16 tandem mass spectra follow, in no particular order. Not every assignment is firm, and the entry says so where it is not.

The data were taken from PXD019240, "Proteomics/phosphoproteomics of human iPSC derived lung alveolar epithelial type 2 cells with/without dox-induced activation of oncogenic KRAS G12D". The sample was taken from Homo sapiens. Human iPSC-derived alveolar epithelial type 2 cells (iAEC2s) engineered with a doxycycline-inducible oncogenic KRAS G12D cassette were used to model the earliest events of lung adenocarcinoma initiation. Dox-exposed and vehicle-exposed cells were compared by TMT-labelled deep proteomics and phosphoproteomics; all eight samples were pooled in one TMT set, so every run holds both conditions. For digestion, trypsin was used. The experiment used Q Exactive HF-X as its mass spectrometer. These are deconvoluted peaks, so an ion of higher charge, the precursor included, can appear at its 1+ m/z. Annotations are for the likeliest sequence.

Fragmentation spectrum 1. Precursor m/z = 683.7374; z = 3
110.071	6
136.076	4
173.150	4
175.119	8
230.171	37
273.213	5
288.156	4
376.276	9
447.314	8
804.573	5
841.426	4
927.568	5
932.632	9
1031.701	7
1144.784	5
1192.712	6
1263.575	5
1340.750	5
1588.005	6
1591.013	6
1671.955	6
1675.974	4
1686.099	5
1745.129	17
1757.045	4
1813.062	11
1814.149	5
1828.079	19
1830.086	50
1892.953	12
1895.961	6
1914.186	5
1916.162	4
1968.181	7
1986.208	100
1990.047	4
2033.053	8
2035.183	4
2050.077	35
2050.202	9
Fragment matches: [(230.171, "cleaved tag"), (376.276, "y1"), (447.314, "y2"), (804.573, "y3"), (841.426, "b5-CH4SO"), (932.632, "y4"), (1031.701, "y5"), (1144.784, "y6"), (1745.129, "y9")]
Plausible peptides:
1. [+42.0106]-M[+15.9949]DK[+229.1629]NELVQK[+229.1629]AK[+229.1629] (confidence 90%)

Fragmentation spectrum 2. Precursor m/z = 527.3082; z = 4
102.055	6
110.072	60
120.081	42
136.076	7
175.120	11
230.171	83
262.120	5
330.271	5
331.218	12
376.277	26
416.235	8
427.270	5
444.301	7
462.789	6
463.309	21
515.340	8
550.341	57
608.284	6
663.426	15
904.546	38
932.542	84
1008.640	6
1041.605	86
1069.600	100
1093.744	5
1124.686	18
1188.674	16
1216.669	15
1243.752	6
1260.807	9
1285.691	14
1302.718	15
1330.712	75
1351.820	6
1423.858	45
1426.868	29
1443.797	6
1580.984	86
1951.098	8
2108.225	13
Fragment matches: [(110.072, "imm(H)"), (120.081, "imm(F)"), (230.171, "cleaved tag"), (262.120, "internal FN"), (376.277, "y1"), (463.309, "y2"), (550.341, "y3"), (663.426, "y4"), (904.546, "a5"), (932.542, "b5"), (1041.605, "a6"), (1069.600, "b6"), (1188.674, "a7"), (1216.669, "b7"), (1302.718, "a8"), (1330.712, "b8"), (1443.797, "b9")]
Plausible peptides:
1. [+229.1629]-AGGC[+57.0215]K[+229.1629]HFNLLSSK[+229.1629] (confidence 99%)

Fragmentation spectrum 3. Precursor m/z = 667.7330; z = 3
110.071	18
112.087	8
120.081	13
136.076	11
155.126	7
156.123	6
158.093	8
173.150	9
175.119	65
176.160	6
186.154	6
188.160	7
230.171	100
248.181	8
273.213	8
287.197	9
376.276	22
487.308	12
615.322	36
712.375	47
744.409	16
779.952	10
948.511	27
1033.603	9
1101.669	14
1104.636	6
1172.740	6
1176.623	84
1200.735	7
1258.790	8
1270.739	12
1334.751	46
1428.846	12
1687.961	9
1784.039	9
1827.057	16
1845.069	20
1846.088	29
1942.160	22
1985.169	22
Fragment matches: [(112.087, "imm(R-NH3)"), (158.093, "y1-NH3"), (175.119, "y1"), (230.171, "cleaved tag"), (487.308, "b3"), (744.409, "b6"), (1101.669, "b7"), (1172.740, "a8"), (1200.735, "b8"), (1428.846, "b10")]
Plausible peptides:
1. [+229.1629]-GSLAADK[+229.1629]VVEEIRR (confidence 99%)

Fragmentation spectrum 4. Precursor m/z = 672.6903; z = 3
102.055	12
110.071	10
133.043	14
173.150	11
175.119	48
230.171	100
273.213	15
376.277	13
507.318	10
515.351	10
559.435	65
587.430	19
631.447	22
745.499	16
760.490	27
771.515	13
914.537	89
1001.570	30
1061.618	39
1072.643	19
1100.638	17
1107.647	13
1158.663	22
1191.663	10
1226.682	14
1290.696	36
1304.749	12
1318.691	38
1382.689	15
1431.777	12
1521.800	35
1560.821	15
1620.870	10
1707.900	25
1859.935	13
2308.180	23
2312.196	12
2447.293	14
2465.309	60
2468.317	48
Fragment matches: [(102.055, "imm(E)"), (230.171, "cleaved tag"), (376.277, "y1"), (507.318, "y2"), (559.435, "a1"), (587.430, "b1"), (1107.647, "b5")]
Plausible peptides:
1. [+229.1629]-K[+229.1629]IYEDGDDDMK[+229.1629] (confidence 90%)

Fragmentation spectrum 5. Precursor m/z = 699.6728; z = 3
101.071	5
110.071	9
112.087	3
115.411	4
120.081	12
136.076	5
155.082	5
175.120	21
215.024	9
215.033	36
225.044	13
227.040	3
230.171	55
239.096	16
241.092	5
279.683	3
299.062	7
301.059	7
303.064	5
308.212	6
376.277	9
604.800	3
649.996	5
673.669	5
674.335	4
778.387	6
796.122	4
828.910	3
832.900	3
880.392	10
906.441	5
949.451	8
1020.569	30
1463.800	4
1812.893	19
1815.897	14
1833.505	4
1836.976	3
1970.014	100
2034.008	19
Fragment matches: none
Plausible peptides: no confident match

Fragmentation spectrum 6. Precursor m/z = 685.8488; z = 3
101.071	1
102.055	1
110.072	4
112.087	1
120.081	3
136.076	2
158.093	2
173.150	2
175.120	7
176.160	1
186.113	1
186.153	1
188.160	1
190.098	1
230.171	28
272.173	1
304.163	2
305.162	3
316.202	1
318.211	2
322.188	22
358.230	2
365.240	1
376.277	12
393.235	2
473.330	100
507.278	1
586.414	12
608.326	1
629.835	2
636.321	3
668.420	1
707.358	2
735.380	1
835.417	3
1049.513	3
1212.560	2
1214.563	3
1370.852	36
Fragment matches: none
Plausible peptides: no peptide assigned

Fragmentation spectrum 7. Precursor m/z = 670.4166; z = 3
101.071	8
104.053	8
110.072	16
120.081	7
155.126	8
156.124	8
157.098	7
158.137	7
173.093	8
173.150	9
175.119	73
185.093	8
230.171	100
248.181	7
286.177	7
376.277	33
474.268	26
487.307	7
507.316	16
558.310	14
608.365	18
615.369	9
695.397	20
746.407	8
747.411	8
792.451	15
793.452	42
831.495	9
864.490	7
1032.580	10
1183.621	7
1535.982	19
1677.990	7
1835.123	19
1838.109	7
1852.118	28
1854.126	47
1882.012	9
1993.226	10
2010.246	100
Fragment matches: none
Plausible peptides: unidentified

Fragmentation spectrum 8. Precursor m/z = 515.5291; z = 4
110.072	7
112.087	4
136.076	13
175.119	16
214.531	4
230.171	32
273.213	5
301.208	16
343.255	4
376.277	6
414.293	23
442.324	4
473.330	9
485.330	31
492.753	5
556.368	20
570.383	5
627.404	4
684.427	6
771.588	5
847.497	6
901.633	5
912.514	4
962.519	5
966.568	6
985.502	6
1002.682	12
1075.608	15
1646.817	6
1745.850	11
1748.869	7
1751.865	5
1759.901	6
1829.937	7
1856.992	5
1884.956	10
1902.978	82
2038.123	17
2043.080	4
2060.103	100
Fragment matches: none
Plausible peptides: none found

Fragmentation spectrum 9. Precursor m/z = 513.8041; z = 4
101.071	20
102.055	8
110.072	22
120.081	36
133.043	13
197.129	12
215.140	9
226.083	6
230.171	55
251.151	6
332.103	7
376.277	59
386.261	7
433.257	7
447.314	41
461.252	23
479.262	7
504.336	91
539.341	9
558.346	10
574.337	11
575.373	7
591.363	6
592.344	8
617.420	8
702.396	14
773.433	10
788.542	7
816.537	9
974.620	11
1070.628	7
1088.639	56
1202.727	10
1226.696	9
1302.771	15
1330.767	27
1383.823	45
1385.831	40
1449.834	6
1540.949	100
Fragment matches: none
Plausible peptides: unidentified

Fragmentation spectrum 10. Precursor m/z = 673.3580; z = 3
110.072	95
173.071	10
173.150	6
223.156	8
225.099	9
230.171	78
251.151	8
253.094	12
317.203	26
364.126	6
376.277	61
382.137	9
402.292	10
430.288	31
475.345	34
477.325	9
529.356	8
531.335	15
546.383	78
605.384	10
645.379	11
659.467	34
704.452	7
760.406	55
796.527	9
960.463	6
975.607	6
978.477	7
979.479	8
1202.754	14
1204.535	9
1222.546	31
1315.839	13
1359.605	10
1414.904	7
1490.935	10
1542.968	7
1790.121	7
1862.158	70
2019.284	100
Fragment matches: none
Plausible peptides: no reliable match

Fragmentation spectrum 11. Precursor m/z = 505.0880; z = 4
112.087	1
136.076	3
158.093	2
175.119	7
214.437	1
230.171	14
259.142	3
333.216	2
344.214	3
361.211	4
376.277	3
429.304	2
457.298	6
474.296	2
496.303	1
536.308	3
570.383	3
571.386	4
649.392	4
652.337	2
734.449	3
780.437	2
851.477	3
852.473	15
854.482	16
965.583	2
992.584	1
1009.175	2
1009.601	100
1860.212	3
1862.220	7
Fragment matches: [(230.171, "cleaved tag"), (376.277, "y1"), (1009.175, "precursor^2")]
Plausible peptides:
1. [+229.1629]-K[+229.1629]LAQLK[+229.1629]SQGK[+229.1629] (confidence 55%)
2. none of these (confidence 45%)

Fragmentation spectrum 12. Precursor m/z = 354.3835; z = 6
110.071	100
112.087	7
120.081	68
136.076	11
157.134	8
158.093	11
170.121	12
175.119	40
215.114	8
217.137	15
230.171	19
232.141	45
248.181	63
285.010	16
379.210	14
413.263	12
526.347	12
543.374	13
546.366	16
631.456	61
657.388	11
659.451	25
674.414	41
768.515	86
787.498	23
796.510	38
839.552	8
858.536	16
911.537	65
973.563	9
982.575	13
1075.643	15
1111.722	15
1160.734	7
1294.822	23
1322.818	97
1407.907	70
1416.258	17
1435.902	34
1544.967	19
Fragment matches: [(112.087, "imm(R-NH3)"), (158.093, "y1-NH3"), (175.119, "y1"), (230.171, "cleaved tag"), (413.263, "y7^2"), (674.414, "b4"), (787.498, "b5"), (858.536, "b6")]
Plausible peptides:
1. [+229.1629]-LM[+15.9949]ALLAQVGPGLGPRARR (confidence 90%)

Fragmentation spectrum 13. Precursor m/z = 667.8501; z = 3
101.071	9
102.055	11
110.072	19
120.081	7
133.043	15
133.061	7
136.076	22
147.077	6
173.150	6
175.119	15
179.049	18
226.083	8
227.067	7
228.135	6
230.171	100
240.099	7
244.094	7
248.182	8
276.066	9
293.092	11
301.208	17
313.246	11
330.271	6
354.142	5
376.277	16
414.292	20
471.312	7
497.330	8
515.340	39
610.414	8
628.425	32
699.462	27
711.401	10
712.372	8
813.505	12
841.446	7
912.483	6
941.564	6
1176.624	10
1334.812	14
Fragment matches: none
Plausible peptides: none found

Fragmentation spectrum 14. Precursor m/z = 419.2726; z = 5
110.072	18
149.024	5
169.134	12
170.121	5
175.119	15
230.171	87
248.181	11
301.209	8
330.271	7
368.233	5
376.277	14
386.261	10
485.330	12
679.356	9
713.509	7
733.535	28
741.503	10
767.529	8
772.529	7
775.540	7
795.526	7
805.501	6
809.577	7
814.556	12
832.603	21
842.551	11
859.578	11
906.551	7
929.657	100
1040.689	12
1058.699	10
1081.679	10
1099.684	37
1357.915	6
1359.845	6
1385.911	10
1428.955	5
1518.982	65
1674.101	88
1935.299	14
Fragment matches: [(230.171, "cleaved tag"), (376.277, "y1"), (733.535, "y2"), (805.501, "b3"), (929.657, "y4")]
Plausible peptides:
1. [+229.1629]-SK[+229.1629]MATSVVPK[+229.1629]K[+229.1629] (confidence 35%)
2. [+229.1629]-SK[+229.1629]MATSVPVK[+229.1629]K[+229.1629] (confidence 20%)
3. none of these (confidence 45%)

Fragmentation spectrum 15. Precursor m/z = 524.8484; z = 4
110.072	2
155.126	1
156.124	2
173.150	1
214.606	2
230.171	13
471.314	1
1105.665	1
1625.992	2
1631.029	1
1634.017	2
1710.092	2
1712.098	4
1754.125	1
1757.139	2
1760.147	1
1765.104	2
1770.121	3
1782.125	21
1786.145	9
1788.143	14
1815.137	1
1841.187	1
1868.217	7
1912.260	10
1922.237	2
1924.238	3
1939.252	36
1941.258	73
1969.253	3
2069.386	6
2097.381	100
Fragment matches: none
Plausible peptides: none found

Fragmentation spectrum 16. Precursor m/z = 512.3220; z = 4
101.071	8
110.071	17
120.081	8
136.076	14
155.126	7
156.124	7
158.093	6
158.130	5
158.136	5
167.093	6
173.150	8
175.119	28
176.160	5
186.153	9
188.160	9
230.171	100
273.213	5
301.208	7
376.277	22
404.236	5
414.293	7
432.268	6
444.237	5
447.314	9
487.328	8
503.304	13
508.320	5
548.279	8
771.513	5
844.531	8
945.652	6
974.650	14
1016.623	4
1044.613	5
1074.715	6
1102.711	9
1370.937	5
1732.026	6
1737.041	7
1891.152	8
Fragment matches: [(101.071, "imm(Q)"), (120.081, "imm(F)"), (158.093, "y1-NH3"), (175.119, "y1"), (230.171, "cleaved tag"), (273.213, "a1"), (301.208, "b1"), (414.293, "b2"), (548.279, "y4"), (1370.937, "b6")]
Plausible peptides:
1. [+229.1629]-AIIK[+229.1629]EK[+229.1629]QPFER (confidence 90%)